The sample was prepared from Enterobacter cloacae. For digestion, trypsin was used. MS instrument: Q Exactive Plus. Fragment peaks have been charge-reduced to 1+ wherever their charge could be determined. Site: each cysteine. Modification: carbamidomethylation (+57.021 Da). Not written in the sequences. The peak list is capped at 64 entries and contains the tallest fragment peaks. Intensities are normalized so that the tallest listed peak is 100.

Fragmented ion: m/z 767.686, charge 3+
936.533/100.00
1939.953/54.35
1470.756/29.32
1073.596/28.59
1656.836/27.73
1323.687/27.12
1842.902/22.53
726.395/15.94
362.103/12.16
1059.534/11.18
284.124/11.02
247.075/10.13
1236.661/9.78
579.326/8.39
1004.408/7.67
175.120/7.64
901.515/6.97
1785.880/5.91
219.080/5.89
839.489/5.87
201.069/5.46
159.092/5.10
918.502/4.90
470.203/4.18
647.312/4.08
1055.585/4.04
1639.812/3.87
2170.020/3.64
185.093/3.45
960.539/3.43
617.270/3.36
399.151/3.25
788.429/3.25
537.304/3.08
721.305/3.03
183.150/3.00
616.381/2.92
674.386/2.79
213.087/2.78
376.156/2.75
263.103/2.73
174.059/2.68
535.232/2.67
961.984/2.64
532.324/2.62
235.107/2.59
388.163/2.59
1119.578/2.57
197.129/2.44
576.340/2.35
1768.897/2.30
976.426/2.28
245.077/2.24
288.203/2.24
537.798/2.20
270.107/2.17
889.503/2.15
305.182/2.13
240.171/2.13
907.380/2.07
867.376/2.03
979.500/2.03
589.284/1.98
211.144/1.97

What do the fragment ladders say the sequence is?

For the precursor at m/z 767.686 in charge state 3+, the neutral mass is 2300.036 Da.

y ladder from the C-terminus, baseline water + proton = 19.018:
y1 175.120: +156.102 = R
y2 288.203: +113.083 = L/I
y ion 579.326: +291.123 = possibly Q + Y (order not shown)
y ion 726.395: +147.069 = F
y ion 936.533: +210.138 = possibly L/I + P (order not shown)
y ion 1073.596: +137.063 = H
y ion 1236.661: +163.065 = Y
y ion 1323.687: +87.026 = S
y ion 1470.756: +147.069 = F
y ion 1656.836: +186.080 = W
y ion 1785.880: +129.044 = E
y ion 1842.902: +57.022 = G
y ion 1939.953: +97.051 = P
y ion 2170.020: +230.067 = a mass that would fit D + D
From the last y ion up to MH+: 131.02 = M

b series from the N-terminal end, starting value H+ (1.007):
b2 247.075: +246.068 = possibly D + M (order not shown)
b3 362.103: +115.028 = D

b 247.075 plus y 2170.020 differs from the neutral mass plus two protons by 115.04 = D

What the steps support is MDDPGEWFSYH[210.138]F[291.123]LR; they leave the rest open. Any L could be I.

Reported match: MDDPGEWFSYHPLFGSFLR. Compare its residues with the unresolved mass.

210.138 Da is PL, whose residues add up to 210.137.
291.123 Da is GSF, whose residues add up to 291.122.
Its calculated mass is 2300.036 Da, and the precursor gives 2300.036.

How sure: 0.99
What each peak is: 159.092 imm W; 175.120 y1; 183.150 internal PL-CO; 185.093 internal DP-CO; 211.144 internal PL; 213.087 internal DP; 219.080 a2; 235.107 internal FS; 247.075 b2; 270.107 internal DPG; 284.124 internal PGE; 288.203 y2; 362.103 b3; 388.163 internal SYH; 399.151 internal DPGE; 470.203 internal PGEW; 535.232 internal FSYH; 537.304 y9(2+); 579.326 y5; 617.270 internal PGEWF; 726.395 y6; 936.533 y8; 1055.585 y9-H2O; 1073.596 y9; 1236.661 y10; 1323.687 y11; 1470.756 y12; 1639.812 y13-NH3; 1656.836 y13; 1785.880 y14; 1842.902 y15; 1939.953 y16; 2170.020 y18